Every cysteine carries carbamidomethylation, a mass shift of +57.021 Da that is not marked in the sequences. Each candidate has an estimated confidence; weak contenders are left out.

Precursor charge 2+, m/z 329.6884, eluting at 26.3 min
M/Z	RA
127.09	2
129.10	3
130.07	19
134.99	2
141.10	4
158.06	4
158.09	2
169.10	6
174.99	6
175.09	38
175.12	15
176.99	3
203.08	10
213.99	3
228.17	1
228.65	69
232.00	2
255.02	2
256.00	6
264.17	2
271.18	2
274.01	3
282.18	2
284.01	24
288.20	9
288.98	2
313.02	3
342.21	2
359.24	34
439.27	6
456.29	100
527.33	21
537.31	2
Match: MAPALR - very high
Modifications: none
Molecular formula: C28H51N9O7S
Explained intensity: 79%
Stretches of unproven order: none
Assignments:
141.10 → internal AP-CO
158.09 → y1-NH3
169.10 → internal AP
175.09 → a2
175.12 → y1
203.08 → b2
228.65 → y4++
264.17 → y5++
271.18 → y2-NH3
282.18 → internal PAL
288.20 → y2
342.21 → y3-NH3
359.24 → y3
439.27 → y4-NH3
456.29 → y4
527.33 → y5

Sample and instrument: The sample derives from Homo sapiens. Digestion: trypsin. Fragmentation was done with HCD.